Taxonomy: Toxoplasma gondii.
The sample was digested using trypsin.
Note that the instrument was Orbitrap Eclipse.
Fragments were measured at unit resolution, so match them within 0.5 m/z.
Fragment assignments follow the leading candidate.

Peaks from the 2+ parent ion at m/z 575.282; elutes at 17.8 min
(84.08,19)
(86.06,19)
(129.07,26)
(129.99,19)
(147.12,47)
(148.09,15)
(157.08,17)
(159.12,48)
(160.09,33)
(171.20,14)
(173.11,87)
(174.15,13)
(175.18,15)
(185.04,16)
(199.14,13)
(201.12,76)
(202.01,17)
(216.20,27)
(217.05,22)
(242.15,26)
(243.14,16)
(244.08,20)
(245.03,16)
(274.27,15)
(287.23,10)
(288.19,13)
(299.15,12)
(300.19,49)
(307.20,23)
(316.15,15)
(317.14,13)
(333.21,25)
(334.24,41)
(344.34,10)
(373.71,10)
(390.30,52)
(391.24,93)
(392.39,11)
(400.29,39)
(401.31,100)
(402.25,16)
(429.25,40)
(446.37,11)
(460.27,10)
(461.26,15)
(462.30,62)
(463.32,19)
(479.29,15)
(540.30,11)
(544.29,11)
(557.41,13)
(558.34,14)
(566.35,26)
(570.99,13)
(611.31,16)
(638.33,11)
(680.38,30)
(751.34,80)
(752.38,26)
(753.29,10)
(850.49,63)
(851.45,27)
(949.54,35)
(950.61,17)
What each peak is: 147.12 is y1, 307.20 is y2, 479.29 is y4, 680.38 is y6, 751.34 is y7, 850.49 is y8, 949.54 is y9, 201.12 is b2, 300.19 is b3, 129.07 is y1-H2O, 461.26 is y4-H2O, 173.11 is a2, 86.06 is Imm-L/I, 752.38 is y7 M+1, 851.45 is y8 M+1, 950.61 is y9 M+1
Possible peptides: {"SLVVANSGDC(cam)K": 0.99}
Modifications: carbamidomethylation on C10 | Monoisotopic mass: 1148.5496 Da | Intensity explained: 36% | Bonds covered: 7 of 10 | Source protein: Protein phosphatase 2C domain-containing protein (TGME49_218590, S8FZM1) | Location: 615-625 | Measured neutral mass: 1148.549 Da | Order taken from the database: S1-L2, N6-S7, G8-D9